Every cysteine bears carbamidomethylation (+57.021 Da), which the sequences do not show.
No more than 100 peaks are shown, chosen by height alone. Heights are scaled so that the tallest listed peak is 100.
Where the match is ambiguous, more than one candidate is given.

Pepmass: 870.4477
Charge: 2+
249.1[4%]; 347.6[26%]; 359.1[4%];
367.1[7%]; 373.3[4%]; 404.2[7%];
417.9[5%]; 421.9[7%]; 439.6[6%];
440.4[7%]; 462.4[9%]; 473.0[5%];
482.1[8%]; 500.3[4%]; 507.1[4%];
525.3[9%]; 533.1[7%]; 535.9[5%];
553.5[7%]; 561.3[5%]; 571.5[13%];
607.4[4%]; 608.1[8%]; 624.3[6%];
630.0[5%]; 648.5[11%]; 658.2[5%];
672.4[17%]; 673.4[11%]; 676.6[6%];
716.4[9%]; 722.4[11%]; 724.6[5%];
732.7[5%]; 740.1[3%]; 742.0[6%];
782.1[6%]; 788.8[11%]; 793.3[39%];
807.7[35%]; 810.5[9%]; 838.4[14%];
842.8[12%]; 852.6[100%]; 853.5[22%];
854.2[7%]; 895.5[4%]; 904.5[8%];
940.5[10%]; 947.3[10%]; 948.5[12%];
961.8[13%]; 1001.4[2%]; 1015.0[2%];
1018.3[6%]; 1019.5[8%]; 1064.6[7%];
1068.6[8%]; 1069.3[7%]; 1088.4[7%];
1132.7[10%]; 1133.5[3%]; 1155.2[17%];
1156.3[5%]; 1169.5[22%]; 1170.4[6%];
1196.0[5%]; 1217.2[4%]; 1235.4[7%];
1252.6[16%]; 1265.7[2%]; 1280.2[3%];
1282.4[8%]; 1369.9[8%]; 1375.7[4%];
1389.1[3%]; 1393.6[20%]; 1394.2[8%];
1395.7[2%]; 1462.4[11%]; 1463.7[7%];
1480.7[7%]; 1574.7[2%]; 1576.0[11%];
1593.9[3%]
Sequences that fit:
- [Delta:H(2)C(2)]-SGSLSLTQFADM[Oxidation]ISLK (confidence 85%)
- another sequence or form (confidence 15%)
Calculated monoisotopic mass: 1738.8811 Da
Mass error: -0.2 ppm
Bond coverage: 10 of 15
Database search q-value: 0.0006
From protein: Desmoplakin (DSP, P15924)
Location: 2549-2564
Protein's organism: Homo sapiens
Measured neutral mass: 1738.881 Da
Order taken from the database: S1-S3, L4-L6, M12-I13
Peak assignments: 440.4 = b5-H2O+, 571.5 = b6+, 607.4 = y5+, 672.4 = b7+, 722.4 = y6+, 742.0 = y13++, 793.3 = y7+, 940.5 = y8+, 947.3 = b9+, 1001.4 = b10-NH3+, 1018.3 = b10+, 1068.6 = y9+, 1169.5 = y10+, 1170.4 = y10+ isotope, 1252.6 = a12+, 1265.7 = y11-NH3+, 1375.7 = b13-H2O+, 1393.6 = b13+, 1463.7 = b14-NH3+, 1480.7 = b14+, 1576.0 = b15-H2O+, 1593.9 = b15+

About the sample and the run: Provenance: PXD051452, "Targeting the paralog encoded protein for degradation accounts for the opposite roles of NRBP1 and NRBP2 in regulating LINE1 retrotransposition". This sample is of Homo sapiens origin. Recorded for this sample: strain: MCF-7; material: cells; extract: immunoprecipitate, in-gel trypsin digest. The digestion used trypsin. MS2 resolution: low (0.5 m/z tolerance).